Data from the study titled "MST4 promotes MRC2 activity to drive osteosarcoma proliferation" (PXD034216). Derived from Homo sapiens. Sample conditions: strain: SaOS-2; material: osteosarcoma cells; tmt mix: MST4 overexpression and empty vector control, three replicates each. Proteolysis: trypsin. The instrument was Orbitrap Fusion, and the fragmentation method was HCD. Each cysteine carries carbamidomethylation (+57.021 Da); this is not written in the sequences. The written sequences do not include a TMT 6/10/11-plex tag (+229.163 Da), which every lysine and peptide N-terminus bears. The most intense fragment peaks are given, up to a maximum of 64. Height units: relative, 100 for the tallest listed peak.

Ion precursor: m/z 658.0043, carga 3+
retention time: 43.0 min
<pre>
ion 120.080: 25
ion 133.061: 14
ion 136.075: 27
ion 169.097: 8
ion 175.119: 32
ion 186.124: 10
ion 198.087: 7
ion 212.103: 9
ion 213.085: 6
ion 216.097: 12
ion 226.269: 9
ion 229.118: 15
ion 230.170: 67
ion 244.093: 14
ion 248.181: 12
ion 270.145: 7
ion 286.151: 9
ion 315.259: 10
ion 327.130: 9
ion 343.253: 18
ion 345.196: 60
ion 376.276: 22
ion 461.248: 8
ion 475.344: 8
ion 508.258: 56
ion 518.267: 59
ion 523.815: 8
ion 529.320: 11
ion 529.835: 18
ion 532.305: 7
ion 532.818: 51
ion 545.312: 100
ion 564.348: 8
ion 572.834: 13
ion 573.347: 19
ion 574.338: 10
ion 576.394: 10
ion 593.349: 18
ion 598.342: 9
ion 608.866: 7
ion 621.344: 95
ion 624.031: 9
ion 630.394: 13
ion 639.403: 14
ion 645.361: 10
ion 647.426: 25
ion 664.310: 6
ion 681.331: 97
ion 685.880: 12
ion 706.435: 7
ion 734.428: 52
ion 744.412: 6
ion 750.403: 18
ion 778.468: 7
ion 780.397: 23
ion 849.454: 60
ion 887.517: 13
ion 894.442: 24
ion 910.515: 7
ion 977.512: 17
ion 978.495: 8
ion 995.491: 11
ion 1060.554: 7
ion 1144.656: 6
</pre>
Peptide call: N[+0.9840]YILDQTNVYGSAQR
Est. probability: 99%
PTMs: deamidation on N1; Calculated mass: 1970.9901 Da; Precursor error: +0.5 ppm; Intensity explained: 57%; Backbone bonds with an ion: 12 of 14; Protein match: Heterogeneous nuclear ribonucleoprotein U-like protein 1 (HNRNPUL1, Q9BUJ2); Location: 501-515; Precursor neutral mass: 1970.991 Da; Order not shown by the fragments: S12-Q14
Identified fragments: 136.075: Imm-Y, 175.119: y1, 198.087: TN-H2O internal, 216.097: TN internal, 229.118: LD internal, 230.170: intact tag, 244.093: DQ internal, 286.151: y2-NH3, 345.196: b1, 461.248: y4, 508.258: b2, 518.267: y5, 593.349: a3, 621.344: b3, 664.310: y6-NH3, 681.331: y6, 706.435: a4, 734.428: b4, 780.397: y7, 849.454: b5, 894.442: y8, 977.512: b6, 995.491: y9, 1060.554: b7-H2O